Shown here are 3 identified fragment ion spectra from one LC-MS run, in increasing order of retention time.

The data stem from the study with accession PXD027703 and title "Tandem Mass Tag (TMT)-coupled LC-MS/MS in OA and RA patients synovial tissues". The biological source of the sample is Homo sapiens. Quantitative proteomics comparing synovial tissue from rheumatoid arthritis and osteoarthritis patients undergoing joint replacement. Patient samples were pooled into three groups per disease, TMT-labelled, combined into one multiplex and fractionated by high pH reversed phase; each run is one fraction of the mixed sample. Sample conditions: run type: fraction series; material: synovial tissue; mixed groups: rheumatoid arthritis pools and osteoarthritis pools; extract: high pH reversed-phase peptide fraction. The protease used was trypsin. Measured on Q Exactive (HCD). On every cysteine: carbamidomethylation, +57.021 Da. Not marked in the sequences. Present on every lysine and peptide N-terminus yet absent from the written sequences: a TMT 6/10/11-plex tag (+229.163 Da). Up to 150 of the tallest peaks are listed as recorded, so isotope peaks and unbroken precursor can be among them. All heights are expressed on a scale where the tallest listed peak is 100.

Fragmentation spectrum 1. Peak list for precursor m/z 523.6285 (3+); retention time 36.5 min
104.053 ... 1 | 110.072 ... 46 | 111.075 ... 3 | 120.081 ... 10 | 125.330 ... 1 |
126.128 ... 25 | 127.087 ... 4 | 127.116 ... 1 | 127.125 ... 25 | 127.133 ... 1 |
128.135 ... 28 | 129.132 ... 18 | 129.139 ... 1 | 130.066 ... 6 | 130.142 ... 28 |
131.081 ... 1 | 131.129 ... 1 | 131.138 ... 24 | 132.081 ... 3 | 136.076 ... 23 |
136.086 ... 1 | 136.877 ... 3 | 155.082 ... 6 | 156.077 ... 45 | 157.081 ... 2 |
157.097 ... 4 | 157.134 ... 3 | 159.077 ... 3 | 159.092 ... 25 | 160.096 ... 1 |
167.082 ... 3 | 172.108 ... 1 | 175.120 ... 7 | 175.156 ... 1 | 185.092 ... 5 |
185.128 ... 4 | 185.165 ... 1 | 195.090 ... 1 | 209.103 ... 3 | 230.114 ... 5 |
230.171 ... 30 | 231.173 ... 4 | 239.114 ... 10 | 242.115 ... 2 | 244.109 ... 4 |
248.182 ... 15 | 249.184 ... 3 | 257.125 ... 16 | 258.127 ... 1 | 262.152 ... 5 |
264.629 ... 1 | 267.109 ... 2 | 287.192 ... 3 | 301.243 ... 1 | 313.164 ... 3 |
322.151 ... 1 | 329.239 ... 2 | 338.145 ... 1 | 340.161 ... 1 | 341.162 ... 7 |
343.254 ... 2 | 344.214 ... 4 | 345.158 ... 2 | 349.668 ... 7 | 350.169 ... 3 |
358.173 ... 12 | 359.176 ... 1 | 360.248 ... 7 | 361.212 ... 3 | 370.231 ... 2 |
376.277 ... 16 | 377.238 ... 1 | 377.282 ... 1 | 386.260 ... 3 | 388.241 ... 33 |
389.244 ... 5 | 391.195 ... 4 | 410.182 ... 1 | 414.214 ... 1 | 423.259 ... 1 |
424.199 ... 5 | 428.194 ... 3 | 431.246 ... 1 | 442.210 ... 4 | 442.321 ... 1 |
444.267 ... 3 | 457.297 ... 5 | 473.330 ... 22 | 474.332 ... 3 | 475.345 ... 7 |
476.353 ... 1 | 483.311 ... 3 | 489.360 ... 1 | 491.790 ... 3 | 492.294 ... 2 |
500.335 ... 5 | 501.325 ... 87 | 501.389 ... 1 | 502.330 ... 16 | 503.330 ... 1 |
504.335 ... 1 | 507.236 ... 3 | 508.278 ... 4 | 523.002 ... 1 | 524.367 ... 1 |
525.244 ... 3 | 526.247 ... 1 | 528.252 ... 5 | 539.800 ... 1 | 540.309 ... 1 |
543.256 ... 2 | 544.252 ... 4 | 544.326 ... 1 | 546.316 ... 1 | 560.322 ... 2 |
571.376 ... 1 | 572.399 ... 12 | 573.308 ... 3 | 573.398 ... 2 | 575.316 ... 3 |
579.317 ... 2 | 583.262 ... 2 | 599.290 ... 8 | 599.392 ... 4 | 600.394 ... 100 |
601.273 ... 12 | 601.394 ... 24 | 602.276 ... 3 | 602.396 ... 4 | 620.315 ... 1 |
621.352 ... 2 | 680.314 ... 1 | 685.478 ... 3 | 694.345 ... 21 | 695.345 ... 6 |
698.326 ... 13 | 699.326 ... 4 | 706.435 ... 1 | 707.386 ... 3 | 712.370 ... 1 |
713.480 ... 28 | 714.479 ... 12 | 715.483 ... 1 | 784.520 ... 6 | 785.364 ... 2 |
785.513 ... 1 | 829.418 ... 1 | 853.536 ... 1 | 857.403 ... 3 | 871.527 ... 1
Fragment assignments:
156.077  y_1
257.125  y_2
358.173  y_3
544.252  y_4
601.273  y_5
698.326  y_6
349.668  y_6++
785.364  y_7
287.192  b_1
388.241  b_2
501.325  b_3
600.394  b_4
713.480  b_5
784.520  b_6
239.114  y_2-H2O
340.161  y_3-H2O
583.262  y_5-H2O
680.314  y_6-H2O
370.231  b_2-H2O
483.311  b_3-H2O
853.536  b_7-H2O
360.248  a_2
473.330  a_3
572.399  a_4
127.087  PG-CO internal
131.081  AS-CO internal
155.082  PG internal
157.097  SP-CO internal
157.134  LA-CO internal
159.077  AS internal
167.082  SP-H2O internal
185.092  SP internal
185.128  LA internal
242.115  SPG internal
244.109  GW internal
341.162  PGW internal
345.158  GWT internal
428.194  SPGW internal
442.210  PGWT internal
543.256  PGWTT internal
110.072  immonium H
159.092  immonium W
230.171  cleaved tag
126.128  reporter
127.125  reporter
127.133  reporter
128.135  reporter
129.132  reporter
129.139  reporter
130.142  reporter
131.138  reporter
111.075  immonium H M+1
157.081  y_1 M+1
160.096  immonium W M+1
231.173  cleaved tag M+1
258.127  y_2 M+1
350.169  y_6++ M+1
359.176  y_3 M+1
389.244  b_2 M+1
474.332  a_3 M+1
502.330  b_3 M+1
503.330  b_3 M+2
573.398  a_4 M+1
601.394  b_4 M+1
602.276  y_5 M+1
602.396  b_4 M+2
699.326  y_6 M+1
714.479  b_5 M+1
715.483  b_5 M+2
Proposed peptide: GTIVLASPGWTTH - 99%
PTMs: only the fixed ones
Formula: C69[13C]4H114N17[15N]O20
Mass error: +4.8 ppm
Backbone bonds with an ion: 12 of 12
Species: Homo sapiens

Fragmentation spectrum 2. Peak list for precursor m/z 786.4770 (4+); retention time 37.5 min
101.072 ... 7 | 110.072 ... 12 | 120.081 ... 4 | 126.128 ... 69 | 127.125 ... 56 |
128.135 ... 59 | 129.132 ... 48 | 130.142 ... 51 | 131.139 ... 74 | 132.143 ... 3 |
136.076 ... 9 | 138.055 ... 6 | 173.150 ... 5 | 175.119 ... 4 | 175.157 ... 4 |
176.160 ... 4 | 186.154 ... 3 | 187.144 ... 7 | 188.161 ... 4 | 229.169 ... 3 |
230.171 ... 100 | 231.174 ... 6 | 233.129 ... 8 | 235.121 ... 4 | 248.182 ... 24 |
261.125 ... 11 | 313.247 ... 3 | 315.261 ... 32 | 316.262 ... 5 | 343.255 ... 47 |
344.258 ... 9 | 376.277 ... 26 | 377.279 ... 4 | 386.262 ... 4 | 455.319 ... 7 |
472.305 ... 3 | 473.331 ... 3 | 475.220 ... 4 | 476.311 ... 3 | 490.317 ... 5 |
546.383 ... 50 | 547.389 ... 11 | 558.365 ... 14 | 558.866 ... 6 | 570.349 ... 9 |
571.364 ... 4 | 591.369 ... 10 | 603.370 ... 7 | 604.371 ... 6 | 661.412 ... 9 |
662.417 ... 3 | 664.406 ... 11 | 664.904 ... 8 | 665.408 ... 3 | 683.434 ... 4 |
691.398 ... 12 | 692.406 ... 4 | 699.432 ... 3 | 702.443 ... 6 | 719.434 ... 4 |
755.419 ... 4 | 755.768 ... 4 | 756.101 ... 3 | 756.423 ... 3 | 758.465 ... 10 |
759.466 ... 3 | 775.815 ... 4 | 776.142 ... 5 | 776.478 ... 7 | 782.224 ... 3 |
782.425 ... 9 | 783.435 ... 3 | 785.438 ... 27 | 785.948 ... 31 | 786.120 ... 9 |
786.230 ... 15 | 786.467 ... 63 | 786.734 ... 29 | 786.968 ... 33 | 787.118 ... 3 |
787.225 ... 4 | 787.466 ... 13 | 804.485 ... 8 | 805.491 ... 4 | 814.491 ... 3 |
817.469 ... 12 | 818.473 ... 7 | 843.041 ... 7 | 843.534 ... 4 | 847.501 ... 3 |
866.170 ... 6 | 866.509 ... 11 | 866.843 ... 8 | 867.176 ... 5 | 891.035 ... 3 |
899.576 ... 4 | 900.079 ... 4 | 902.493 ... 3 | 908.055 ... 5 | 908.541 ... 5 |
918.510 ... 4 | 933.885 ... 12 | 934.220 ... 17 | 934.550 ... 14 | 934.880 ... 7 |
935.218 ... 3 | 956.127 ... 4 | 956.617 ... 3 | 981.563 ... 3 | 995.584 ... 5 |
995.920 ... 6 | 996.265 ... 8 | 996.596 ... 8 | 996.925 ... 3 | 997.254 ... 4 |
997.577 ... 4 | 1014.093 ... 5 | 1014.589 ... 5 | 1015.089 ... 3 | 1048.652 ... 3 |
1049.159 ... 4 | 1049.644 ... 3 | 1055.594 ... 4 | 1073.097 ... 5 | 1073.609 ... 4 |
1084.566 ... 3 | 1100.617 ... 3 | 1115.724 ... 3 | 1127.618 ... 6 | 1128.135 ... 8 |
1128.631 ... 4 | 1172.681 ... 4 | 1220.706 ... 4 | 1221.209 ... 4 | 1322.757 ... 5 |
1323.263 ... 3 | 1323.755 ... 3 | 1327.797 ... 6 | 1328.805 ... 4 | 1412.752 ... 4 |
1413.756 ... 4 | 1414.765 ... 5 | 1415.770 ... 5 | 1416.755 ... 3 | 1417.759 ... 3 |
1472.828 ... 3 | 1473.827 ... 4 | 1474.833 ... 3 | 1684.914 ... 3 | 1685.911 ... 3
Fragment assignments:
376.277  y_1
546.383  y_3
661.412  y_4
758.465  y_5
1115.724  y_6
558.365  y_6++
1327.797  y_8
664.406  y_8++
843.041  y_9++
899.576  y_10++
956.127  y_11++
1048.652  y_13++
699.432  y_13+++
775.815  y_15+++
1220.706  y_16++
933.885  y_19+++
343.255  b_1
603.370  b_3
702.443  b_4
817.469  b_5
918.510  b_6
908.055  b_12++
1014.093  b_14++
866.170  b_17+++
315.261  a_1
786.230  precursor++++
233.129  PY-CO internal
261.125  PY internal
455.319  KP internal
475.220  PYVD internal
570.349  KPD internal
683.434  IKPD internal
782.425  PDKPN(deam) internal
101.072  immonium Q
136.076  immonium Y
230.171  cleaved tag
126.128  reporter
127.125  reporter
128.135  reporter
129.132  reporter
130.142  reporter
131.139  reporter
132.143  reporter M+1
231.174  cleaved tag M+1
316.262  a_1 M+1
344.258  b_1 M+1
377.279  y_1 M+1
547.389  y_3 M+1
558.866  y_6++ M+1
604.371  b_3 M+1
662.417  y_4 M+1
664.904  y_8++ M+1
665.408  y_8++ M+2
759.466  y_5 M+1
783.435  PDKPN(deam) internal M+1
818.473  b_5 M+1
866.509  b_17+++ M+1
866.843  b_17+++ M+2
867.176  b_17+++ M+3
900.079  y_10++ M+1
934.220  y_19+++ M+1
934.550  y_19+++ M+2
934.880  y_19+++ M+3
1014.589  b_14++ M+1
1015.089  b_14++ M+2
1049.159  y_13++ M+1
1221.209  y_16++ M+1
1328.805  y_8 M+1
Proposed peptide: IPYVDTQGQLIKPDKPN(deam)GIK at M+1 - 90%
PTMs: deamidation on N17
Formula: C133[13C]16H245N29[15N]4O39
Backbone bonds with an ion: 15 of 19
Species: Homo sapiens

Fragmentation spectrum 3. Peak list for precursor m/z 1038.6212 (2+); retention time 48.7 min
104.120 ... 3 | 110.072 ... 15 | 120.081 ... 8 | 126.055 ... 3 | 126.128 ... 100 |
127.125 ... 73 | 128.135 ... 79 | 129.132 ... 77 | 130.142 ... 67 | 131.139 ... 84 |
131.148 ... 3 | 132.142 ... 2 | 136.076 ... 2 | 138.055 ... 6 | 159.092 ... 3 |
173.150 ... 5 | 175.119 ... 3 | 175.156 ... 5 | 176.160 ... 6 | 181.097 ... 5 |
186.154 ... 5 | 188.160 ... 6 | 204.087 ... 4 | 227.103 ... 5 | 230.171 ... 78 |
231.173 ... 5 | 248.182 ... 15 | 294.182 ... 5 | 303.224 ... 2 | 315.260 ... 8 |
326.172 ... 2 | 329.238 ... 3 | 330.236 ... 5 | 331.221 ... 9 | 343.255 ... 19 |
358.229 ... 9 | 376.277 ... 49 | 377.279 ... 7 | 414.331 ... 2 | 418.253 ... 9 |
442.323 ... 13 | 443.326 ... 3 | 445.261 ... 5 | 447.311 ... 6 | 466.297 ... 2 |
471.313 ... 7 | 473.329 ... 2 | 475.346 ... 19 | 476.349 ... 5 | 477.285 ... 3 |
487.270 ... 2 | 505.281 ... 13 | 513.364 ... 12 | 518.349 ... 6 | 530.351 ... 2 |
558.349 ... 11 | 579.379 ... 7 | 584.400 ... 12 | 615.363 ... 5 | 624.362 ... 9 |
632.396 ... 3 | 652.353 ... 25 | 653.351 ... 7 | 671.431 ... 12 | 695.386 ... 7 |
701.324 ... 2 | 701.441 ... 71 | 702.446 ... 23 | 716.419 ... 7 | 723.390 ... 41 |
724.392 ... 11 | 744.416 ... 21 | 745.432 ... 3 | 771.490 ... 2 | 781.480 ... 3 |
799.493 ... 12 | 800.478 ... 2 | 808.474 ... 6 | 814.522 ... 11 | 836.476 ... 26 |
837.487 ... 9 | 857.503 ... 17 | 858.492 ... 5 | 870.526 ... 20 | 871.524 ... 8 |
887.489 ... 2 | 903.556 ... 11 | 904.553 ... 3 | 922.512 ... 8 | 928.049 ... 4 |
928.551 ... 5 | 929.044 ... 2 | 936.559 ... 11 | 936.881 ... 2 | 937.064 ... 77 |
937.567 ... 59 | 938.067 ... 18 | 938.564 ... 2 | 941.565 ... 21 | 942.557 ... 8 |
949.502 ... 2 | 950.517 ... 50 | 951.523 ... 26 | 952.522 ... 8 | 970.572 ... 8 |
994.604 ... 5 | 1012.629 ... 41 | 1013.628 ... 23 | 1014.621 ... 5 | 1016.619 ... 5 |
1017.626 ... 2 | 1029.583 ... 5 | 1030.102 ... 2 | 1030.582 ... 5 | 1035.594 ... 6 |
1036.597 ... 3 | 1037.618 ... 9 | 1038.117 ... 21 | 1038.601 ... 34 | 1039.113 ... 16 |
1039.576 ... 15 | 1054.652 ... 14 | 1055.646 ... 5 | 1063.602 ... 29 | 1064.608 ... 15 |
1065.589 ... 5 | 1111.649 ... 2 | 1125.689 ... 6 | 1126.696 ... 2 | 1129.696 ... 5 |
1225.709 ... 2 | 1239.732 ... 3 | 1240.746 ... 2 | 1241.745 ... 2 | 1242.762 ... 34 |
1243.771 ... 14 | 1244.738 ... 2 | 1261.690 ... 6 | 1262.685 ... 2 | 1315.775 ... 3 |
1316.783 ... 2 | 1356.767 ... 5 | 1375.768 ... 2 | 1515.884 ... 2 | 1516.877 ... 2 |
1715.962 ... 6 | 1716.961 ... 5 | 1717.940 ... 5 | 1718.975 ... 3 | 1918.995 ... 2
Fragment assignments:
376.277  y_1
475.346  y_2
701.441  y_4
814.522  y_5
1012.629  y_7
331.221  b_1
418.253  b_2
505.281  b_3
652.353  b_4
723.390  b_5
836.476  b_6
950.517  b_7
1063.602  b_8
487.270  b_3-H2O
1356.767  b_11-H2O
303.224  a_1
477.285  a_3
624.362  a_4
808.474  a_6
1038.117  precursor++
326.172  PEV internal
120.081  immonium F
230.171  cleaved tag
126.128  reporter
127.125  reporter
128.135  reporter
129.132  reporter
130.142  reporter
131.139  reporter
131.148  reporter
132.142  reporter M+1
231.173  cleaved tag M+1
377.279  y_1 M+1
476.349  y_2 M+1
653.351  b_4 M+1
702.446  y_4 M+1
724.392  b_5 M+1
951.523  b_7 M+1
952.522  b_7 M+2
1013.628  y_7 M+1
1064.608  b_8 M+1
Proposed peptide: TSSFALNLPTLPEVK at M+1 - 99%
PTMs: only the fixed ones
Formula: C90[13C]8H161N19[15N]2O27
Backbone bonds with an ion: 12 of 14
Species: Homo sapiens